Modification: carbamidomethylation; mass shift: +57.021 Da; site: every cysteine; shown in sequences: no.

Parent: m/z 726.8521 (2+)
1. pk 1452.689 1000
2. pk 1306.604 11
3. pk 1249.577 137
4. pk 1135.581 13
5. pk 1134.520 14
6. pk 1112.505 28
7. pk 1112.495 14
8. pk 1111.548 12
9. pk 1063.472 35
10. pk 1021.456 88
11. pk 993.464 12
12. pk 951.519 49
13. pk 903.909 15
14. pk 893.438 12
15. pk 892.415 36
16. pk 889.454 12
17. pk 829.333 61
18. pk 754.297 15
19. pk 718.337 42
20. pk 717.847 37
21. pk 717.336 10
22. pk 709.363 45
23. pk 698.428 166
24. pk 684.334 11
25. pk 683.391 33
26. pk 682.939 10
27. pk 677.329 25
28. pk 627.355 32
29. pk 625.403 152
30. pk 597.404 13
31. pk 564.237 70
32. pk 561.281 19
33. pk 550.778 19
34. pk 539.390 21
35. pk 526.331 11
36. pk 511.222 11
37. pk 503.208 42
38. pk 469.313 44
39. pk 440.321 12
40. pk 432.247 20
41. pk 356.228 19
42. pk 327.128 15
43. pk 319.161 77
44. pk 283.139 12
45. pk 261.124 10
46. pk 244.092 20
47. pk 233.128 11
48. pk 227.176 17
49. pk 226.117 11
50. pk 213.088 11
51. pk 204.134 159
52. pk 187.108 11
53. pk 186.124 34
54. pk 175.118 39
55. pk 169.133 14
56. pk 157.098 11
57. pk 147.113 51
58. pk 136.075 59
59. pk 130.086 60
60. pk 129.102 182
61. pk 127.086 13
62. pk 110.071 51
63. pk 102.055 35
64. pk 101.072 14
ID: YREDITNELN[Deamidated]GK, probability 0.99
Modifications: deamidation on N10
Calculated monoisotopic mass: 1451.6892 Da
Explained intensity: 65%
Backbone bonds with an ion: 7 of 11
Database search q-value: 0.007
Observed mass: 1451.690 Da
Stretches of unproven order: Y1-D4, T6-N7
Assigned peaks: y1 147.113, y2 204.134, y3 319.161, y4 432.247, y5 561.281, y8 889.454, b4 564.237, b5 677.329, b7 892.415, b8 1021.456, b9 1134.520, b10 1249.577, b11 1306.604, y1-H2O 129.102, y1-NH3 130.086, y2-H2O 186.124, y2-NH3 187.108, a8 993.464, precursor-H2O++ 717.847, precursor-NH3++ 718.337, precursor 1452.689, E immonium 102.055, Y immonium 136.075

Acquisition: The sample was prepared from Nematostella vectensis. The peptides come from proteins digested with trypsin. Tandem mass spectra were obtained on Q Exactive. These are deconvoluted peaks, so an ion of higher charge, the precursor included, can appear at its 1+ m/z.